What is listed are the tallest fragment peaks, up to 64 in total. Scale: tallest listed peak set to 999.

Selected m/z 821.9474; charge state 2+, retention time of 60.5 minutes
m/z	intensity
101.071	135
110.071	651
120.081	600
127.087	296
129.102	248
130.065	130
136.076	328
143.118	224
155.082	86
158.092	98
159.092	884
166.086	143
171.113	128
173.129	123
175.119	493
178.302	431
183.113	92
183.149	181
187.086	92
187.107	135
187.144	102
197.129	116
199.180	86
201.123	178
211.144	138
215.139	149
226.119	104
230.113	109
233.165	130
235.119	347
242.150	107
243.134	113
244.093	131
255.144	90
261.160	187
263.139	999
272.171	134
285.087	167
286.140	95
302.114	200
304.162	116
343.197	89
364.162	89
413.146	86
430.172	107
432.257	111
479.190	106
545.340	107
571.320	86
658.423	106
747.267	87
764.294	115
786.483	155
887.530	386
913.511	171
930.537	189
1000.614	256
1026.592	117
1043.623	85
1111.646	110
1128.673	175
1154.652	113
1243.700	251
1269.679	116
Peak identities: none
Leading candidate: unassigned
Precursor neutral mass: 1641.880 Da

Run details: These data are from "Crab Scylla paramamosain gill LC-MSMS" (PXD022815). Taxonomy: Scylla paramamosain. The protease used was trypsin. The measurements used Orbitrap Fusion Lumos as the mass spectrometer and HCD for fragmentation.